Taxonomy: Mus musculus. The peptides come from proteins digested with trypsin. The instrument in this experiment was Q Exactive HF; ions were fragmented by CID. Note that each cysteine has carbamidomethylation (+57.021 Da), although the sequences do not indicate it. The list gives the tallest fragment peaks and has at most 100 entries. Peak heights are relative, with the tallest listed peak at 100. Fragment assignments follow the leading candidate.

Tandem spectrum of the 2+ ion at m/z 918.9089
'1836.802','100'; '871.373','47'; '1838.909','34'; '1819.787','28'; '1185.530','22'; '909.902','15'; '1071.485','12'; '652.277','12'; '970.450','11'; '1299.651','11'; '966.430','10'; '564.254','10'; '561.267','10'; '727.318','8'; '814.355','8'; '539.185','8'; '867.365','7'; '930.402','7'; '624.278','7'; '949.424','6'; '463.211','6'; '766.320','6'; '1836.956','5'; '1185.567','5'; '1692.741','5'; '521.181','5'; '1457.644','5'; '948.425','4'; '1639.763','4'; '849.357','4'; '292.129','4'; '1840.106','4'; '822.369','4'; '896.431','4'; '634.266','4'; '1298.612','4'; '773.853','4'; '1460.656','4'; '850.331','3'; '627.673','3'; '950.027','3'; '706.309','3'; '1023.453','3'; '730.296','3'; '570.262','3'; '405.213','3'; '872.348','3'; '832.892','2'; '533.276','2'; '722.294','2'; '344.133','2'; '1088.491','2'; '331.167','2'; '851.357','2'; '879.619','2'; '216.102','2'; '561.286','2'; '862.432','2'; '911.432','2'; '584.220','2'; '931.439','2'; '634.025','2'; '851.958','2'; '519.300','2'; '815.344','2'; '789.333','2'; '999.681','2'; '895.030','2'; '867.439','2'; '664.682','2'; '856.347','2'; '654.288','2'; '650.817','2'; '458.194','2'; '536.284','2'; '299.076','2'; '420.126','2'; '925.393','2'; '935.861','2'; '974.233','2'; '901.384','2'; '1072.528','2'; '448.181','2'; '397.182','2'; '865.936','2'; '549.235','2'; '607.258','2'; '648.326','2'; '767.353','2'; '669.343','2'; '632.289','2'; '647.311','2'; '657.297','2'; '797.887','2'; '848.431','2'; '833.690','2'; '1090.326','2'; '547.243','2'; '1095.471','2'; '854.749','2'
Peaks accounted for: y3 (463.21); y4 (564.25); y5 (727.32); y6 (814.36); y7 (871.37); y8 (970.45); y9 (1071.49); y10 (1185.53); y11 (1298.61); y14 (1692.74); b3 (292.13); b5 (539.19); b6 (652.28); b7 (766.32); b8 (867.37); b9 (966.43); b10 (1023.45); b5-18 (521.18); b6-18 (634.27); b8-18 (849.36); b8-17 (850.33); b9-18 (948.43); a6 (624.28); p-18^2 (909.90); p (1836.80)
Potential peptides:
1) SGFSCINTVGSYTCQR, probability 99%
Modifications: only the fixed ones
Monoisotopic mass: 1835.7931 Da
Mass error: +5.5 ppm
Cleavages seen: 11 of 15
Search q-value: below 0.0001
Protein match: Fibulin-2 (Fbln2, P37889)
Species: Mus musculus
Observed mass: 1835.803 Da
Order not shown by the fragments: S1-G2, S4-C5, C14-R16